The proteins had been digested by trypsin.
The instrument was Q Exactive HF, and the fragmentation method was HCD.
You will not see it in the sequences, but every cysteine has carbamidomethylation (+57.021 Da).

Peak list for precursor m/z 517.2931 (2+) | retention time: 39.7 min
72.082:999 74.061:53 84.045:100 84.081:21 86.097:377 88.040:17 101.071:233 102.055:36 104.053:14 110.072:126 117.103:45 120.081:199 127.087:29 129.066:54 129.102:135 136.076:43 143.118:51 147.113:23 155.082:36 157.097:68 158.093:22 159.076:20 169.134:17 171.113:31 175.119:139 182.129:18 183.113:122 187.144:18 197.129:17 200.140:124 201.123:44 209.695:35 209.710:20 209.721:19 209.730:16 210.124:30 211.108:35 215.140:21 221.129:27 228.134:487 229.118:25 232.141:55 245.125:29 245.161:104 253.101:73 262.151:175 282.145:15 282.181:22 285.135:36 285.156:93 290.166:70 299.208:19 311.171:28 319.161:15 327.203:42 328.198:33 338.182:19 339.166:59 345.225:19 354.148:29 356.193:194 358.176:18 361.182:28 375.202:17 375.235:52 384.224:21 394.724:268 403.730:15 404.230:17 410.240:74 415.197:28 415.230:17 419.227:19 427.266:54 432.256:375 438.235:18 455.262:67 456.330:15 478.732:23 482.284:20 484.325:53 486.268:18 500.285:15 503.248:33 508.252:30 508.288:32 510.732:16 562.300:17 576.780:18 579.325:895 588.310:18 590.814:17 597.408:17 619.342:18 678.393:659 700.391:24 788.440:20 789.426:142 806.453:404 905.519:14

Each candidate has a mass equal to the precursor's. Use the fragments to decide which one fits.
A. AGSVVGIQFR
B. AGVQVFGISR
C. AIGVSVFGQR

AGVQVFGISR, candidate B. Match counts for b and y ions: 3 for A, 14 for B and 1 for C.

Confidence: very high, 99%
Annotation: 72.082 = Imm-V | 579.325 = y5 | 678.393 = y6 | 228.134 = b3 | 806.453 = y7 | 86.097 = Imm-L/I | 432.256 = y4 | 394.724 = y7-18^2 | 101.071 = a2 | 120.081 = Imm-F | 356.193 = b4 | 262.151 = y2 | 789.426 = y7-17 | 175.119 = y1 | 129.102 = internal GV-28 | 200.140 = a3 | 183.113 = internal IS-18 | 84.045 = Imm-Q-17 | 285.156 = internal GVQ | 290.166 = y5^2 | 157.097 = internal GV | 455.262 = b5 | 339.166 = b4-17 | 129.066 = b2 | 427.266 = a5 | 375.235 = y3 | 143.118 = internal GI-28 | 201.123 = internal IS | 327.203 = internal VQV | 328.198 = a4 | 508.288 = precursor-18^2 | 171.113 = internal GI | 210.124 = b3-18 | 245.125 = y2-17 | 158.093 = y1-17 | 384.224 = internal GVQV | 788.440 = y7-18 | 338.182 = b4-18 | 438.235 = b5-17 | 562.300 = y5-17 | 375.202 = internal QVF | 415.230 = y4-17 | 403.730 = y7^2 | 905.519 = y8